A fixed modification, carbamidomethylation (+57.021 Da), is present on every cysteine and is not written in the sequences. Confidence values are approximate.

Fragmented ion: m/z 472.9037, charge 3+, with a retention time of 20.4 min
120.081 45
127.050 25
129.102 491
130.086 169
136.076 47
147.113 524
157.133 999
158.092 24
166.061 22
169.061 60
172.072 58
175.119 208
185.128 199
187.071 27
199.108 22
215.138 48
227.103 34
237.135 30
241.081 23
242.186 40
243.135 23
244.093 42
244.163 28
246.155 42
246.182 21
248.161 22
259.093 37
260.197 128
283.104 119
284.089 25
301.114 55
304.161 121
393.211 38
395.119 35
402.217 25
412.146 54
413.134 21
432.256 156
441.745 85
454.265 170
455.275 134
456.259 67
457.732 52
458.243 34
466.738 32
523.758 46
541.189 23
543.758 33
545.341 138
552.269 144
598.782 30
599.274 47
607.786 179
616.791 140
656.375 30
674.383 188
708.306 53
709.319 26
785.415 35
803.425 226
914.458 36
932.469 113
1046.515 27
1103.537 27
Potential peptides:
1. AIEGNEEEIKER (0.99)
Elemental formula: C58H97N17O24; Precursor mass error: +0.0 ppm; Explained intensity: 60%; Bonds covered: 10 of 11; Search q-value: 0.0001; Protein: Phosphomannomutase (Ferpe_1295, H9UCY0); Taxon: Fervidobacterium pennivorans; Measured neutral mass: 1415.689 Da; Order taken from the database: A1-I2
Matched peaks: a2 at 157.133, y6 at 803.425, y1 at 175.119, b2 at 185.128, y5 at 674.383, y10-H2O^2 at 607.786, y3 at 432.256, y9^2 at 552.269, y10^2 at 616.791, y4 at 545.341, y2 at 304.161, internal EGN-H2O at 283.104, y7 at 932.469, internal EG-H2O at 169.061, internal GN at 172.072, internal EGN at 301.114, y7-H2O^2 at 457.732, internal IE-CO at 215.138, y8^2 at 523.758, internal NE at 244.093, internal IK at 242.186, y6-H2O^2 at 393.211, internal EE at 259.093, y7-H2O at 914.458, y6-H2O at 785.415, y9-NH3^2 at 543.758, y7^2 at 466.738, y5-H2O at 656.375, y9 at 1103.537, y8 at 1046.515, internal EG at 187.071, y6^2 at 402.217, y1-NH3 at 158.092, internal IE at 243.135, internal EE-H2O at 241.081

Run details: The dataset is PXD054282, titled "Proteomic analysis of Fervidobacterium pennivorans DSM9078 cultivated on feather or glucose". Sample source (organism): Fervidobacterium pennivorans DSM 9078. Conditions of this sample: strain: DSM 9078; genome: CP003260. Digestion: trypsin. Instrument = Orbitrap Exploris 480.